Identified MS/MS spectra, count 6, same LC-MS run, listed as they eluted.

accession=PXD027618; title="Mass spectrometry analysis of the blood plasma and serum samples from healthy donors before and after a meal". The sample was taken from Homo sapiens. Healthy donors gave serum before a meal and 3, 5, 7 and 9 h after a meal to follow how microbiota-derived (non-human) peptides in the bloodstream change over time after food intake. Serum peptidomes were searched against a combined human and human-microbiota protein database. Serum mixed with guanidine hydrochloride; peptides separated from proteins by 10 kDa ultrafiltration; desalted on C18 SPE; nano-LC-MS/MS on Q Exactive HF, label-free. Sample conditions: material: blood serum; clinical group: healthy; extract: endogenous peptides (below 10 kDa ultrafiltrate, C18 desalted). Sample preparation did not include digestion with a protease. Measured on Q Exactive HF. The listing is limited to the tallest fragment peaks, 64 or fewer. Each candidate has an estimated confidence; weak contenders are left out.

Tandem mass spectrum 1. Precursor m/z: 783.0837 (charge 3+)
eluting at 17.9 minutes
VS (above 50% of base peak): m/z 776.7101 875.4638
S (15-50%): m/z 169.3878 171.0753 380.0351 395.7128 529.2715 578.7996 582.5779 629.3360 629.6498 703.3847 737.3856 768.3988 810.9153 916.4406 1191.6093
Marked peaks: y6 (703.3847), y8 +GD (875.4638), y11 +TSK (1191.6093), b8^2 (529.2715), b9^2 +V (578.7996), b10^2 +T (629.3360)
What it could be: {"REYHTEKLVTSKGDKELRTG": "90%"}
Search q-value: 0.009; Taxon: Homo sapiens; Order not fixed by the main ion series: R1-L8, S11-K12, G13-D14, K15-G20

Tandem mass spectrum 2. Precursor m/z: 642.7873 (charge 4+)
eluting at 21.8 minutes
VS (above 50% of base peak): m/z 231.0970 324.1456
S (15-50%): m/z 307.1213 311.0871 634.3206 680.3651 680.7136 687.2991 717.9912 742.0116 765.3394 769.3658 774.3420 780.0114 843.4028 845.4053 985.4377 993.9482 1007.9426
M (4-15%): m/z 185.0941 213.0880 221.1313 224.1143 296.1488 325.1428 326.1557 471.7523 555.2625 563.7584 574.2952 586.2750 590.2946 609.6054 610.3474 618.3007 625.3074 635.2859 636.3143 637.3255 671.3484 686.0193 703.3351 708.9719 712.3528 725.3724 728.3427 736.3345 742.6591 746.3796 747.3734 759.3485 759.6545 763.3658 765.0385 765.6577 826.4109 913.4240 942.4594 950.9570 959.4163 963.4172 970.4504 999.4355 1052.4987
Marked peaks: y2 +PD (231.0970), y6 (712.3528), b2 +WH (324.1456), b10^2 (586.2750), b12^2 +DS (687.2991), b21^3 (742.0116), b22^3 +N (780.0114), y2-H2O (213.0880), y7-H2O (765.3394), b11-NH3^2 (635.2859), a2 (296.1488), b2 iso1 (325.1428)
What it could be: {"WHSESGSFRPDSPGSGNARPNNPD": "90%"}
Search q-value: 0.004; Taxon: Homo sapiens; Order not fixed by the main ion series: W1-H2, S3-P10, D11-S12, P13-A18, R19-N21, P23-D24

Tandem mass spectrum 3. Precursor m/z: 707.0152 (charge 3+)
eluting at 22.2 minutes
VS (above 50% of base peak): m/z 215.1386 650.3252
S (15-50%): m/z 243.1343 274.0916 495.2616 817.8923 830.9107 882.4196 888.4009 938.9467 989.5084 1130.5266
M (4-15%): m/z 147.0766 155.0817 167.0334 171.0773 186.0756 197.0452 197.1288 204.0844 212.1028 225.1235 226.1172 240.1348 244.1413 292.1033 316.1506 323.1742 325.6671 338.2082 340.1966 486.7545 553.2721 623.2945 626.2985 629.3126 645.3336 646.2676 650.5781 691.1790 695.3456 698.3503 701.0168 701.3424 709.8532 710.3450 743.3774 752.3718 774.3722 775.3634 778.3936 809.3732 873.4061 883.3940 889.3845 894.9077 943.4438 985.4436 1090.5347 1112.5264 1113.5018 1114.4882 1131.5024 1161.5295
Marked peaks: y5 (553.2721), y6 +P (650.3252), y6^2 (325.6671), y9 +PNK (989.5084), y9^2 (495.2616), y12^2 +KGD (645.3336), y13^2 +E (709.8532), y14^2 +E (774.3722), y15^2 +S (817.8923), y16^2 +E (882.4196), y17^2 +L (938.9467), y17^3 (626.2985), b2 +EI (243.1343), b6 (701.3424), b10 (1130.5266), y2-H2O (244.1413), y9-NH3^2 (486.7545), y15-NH3^2 (809.3732), y16-H2O^2 (873.4061), b2-H2O (225.1235), b3-H2O (338.2082), b10-H2O (1112.5264), b10-NH3 (1113.5018), b14-NH3^2 (775.3634), a2 (215.1386), parent-H2O^3 (701.0168), internal PN (212.1028), internal PNK (340.1966), y13^2 iso1 (710.3450), b10-NH3 iso1 (1114.4882)
What it could be: {"EILESEEKGDPNKPSGFRS": "99%"}
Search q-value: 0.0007; Taxon: Homo sapiens; Order not fixed by the main ion series: E1-I2, K8-D10, P11-K13, S15-S19

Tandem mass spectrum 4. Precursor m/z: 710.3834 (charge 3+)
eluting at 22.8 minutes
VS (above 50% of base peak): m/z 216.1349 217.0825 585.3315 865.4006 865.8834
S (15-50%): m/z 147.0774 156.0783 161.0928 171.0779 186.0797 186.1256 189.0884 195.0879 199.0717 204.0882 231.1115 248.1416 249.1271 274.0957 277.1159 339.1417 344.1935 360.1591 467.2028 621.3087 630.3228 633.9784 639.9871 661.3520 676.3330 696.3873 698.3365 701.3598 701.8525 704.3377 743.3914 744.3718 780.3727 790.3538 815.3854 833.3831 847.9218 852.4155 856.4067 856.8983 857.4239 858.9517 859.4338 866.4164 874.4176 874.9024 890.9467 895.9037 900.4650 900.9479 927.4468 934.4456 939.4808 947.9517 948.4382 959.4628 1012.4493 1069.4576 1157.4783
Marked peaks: b3 +SNH (339.1417), b4 +Q (467.2028), b9 (939.4808), b12^2 +KSS (621.3087), b14^2 +PF (743.3914), b17^2 +KVS (900.4650), b8-NH3 (865.4006), b13-NH3^2 (661.3520), b16-H2O^2 (847.9218), b8-NH3 iso1 (866.4164)
What it could be: {"SNHQKISSGKSSPFKVSPLT": "90%"}
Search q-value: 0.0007; Taxon: Homo sapiens; Order not fixed by the main ion series: S1-H3, K5-G9, K10-S12, P13-F14, K15-S17, P18-T20

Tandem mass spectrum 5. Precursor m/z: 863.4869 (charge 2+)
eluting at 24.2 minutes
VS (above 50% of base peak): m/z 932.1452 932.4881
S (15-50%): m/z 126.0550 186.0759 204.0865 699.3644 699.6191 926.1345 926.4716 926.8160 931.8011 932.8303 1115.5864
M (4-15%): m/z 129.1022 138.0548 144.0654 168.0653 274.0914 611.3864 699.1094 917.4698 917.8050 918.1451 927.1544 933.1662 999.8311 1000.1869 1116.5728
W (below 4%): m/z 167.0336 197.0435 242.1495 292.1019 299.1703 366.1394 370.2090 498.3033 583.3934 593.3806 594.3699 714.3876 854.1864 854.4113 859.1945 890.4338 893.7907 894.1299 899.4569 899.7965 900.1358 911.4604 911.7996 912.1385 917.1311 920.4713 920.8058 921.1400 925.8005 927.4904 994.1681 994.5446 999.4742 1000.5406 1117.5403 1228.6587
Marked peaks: y8 (890.4338), y10 +PK (1115.5864), y11 +I (1228.6587), b2 +LQ (242.1495), b3 +G (299.1703), b4 +A (370.2090), b5 +K (498.3033), b6 +I (611.3864), b6-H2O (593.3806), a6 (583.3934), y10 iso1 (1116.5728)
What it could be: {"LQGAKIPKPEASFSPR": "90%"}
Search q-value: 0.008; Taxon: Homo sapiens; Order not fixed by the main ion series: L1-Q2, P7-K8, P9-R16

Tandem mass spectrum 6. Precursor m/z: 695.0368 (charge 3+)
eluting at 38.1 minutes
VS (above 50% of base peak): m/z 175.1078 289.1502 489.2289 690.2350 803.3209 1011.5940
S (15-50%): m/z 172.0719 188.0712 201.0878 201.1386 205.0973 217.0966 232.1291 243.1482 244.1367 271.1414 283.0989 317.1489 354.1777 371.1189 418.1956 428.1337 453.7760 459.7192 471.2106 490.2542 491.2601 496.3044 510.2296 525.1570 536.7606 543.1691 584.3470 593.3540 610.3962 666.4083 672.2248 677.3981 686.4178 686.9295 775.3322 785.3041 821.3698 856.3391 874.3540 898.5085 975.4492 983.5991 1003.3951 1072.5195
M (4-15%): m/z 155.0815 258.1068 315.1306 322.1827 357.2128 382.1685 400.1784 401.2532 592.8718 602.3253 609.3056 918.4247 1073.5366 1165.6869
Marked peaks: y5 (510.2296), y6 +V (609.3056), y8 +PD (821.3698), y9 +P (918.4247), y9^2 (459.7192), y10 +G (975.4492), y11 +P (1072.5195), y11^2 (536.7606), b4 (357.2128), b9 (898.5085), b10 +L (1011.5940), b12 +PG (1165.6869), a10 (983.5991), y11 iso1 (1073.5366)
What it could be: {"GVLSSRQLGLPGPPDVPDHAA": "90%"}
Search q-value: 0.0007; Taxon: Homo sapiens; Order not fixed by the main ion series: G1-S4, S5-G9, P14-D15, P17-A21